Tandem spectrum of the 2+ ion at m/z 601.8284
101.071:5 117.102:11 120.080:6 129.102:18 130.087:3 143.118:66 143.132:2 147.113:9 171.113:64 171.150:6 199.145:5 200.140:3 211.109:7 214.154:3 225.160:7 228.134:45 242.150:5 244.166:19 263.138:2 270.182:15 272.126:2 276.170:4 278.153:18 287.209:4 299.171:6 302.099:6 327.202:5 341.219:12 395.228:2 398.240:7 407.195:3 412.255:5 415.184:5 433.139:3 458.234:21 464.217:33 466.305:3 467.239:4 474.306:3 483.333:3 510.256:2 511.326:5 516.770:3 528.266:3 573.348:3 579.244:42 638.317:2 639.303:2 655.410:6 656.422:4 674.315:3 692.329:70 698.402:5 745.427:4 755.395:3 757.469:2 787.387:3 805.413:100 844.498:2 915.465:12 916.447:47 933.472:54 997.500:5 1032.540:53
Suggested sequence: AVVQLIDGEMK
Confidence: almost certain, 99%
PTMs: none; Chemical formula: C52H91N13O17S; Calculated monoisotopic mass: 1201.6377 Da; Backbone bonds with an ion: 9 of 10; From protein: SusE outer membrane protein domain-containing protein (Celly_2431, F0RHI2); Position in protein: 297-307; Species: Cellulophaga lytica; Observed mass: 1201.642 Da; Residues the ladder does not order: A1-V2
Peak labels: y7 at 805.41, y6 at 692.33, a2 at 143.12, b2 at 171.11, y8 at 933.47, y9 at 1032.54, y8-NH3 at 916.45, internal-VQ at 228.13, y5 at 579.24, y4 at 464.22, y8-H2O^2+ at 458.23, y1-H2O at 129.10, y2 at 278.15, b3 at 270.18, internal-VQL at 341.22, y8-H2O at 915.47, y1 at 147.11, b4 at 398.24, internal-DGE at 302.10, internal-VV-CO at 171.15, b5 at 511.33, internal-QL at 242.15, imm Q at 101.07, internal-VVQ at 327.20, internal-VV at 199.15, internal-IDGE at 415.18, y8^2+ at 467.24, y1-NH3 at 130.09, y9^2+ at 516.77, internal-DGEM at 433.14, y6-H2O at 674.32, internal-QL-CO at 214.15, y3 at 407.20, internal-VQ-CO at 200.14
Another precursor seems to contribute: FKVVVDGVNSTGGIAIPK (3+, m/z 601.01): y2 at 244.17, b2 at 276.17, b4 at 474.31, y7 at 655.41, b7 at 745.43, b8 at 844.50

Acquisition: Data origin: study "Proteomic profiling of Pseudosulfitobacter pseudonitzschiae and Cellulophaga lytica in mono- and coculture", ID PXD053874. Species in the dataset: Cellulophaga lytica and Pseudosulfitobacter pseudonitzschiae. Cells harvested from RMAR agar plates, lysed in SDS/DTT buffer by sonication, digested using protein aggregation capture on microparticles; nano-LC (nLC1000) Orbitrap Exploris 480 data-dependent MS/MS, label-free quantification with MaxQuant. Sample details: material: cells from agar colonies; medium: RMAR agar (1.2% agar). Proteins were cut into peptides with trypsin. Recorded with HCD fragmentation (instrument: Orbitrap Exploris 480).